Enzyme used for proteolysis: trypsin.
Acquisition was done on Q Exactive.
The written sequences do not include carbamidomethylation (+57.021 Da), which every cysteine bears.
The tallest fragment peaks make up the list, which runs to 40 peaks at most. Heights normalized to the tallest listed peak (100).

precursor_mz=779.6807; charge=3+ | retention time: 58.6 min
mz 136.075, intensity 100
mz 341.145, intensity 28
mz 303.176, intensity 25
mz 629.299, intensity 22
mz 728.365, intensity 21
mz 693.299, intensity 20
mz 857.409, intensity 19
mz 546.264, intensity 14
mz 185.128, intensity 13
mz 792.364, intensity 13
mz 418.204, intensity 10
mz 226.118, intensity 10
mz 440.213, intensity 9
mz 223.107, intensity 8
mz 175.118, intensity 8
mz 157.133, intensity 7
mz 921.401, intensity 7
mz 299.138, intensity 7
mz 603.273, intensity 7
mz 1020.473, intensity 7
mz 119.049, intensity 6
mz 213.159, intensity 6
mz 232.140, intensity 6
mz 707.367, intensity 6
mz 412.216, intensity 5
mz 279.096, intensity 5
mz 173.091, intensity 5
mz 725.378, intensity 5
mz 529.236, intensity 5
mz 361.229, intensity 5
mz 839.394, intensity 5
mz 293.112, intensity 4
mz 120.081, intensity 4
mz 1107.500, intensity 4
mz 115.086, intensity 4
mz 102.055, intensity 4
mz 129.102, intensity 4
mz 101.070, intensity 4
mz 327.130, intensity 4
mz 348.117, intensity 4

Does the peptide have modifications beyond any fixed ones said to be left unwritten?
Yes, as follows: oxidation on M15.

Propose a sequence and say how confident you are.
LATPQDVYYDSYEVM(+15.99)QDAGR
Posterior probability: 99%

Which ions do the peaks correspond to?
136.075 → Y immonium
341.145 → PQD internal
303.176 → y3
629.299 → y6-64
728.365 → y7-64
693.299 → y6
857.409 → y8-64
546.264 → y5
185.128 → b2
792.364 → y7
418.204 → y4
226.118 → PQ internal
440.213 → PQDV internal
175.118 → y1
157.133 → a2
921.401 → y8
299.138 → YY-28 internal
603.273 → PQDVY internal
1020.473 → y9-64
232.140 → y2
707.367 → b7-18
279.096 → YD internal
173.091 → AT internal
725.378 → b7
529.236 → y5-17
293.112 → YE internal
1107.500 → y10-64
102.055 → E immonium
101.070 → Q immonium
327.130 → YY internal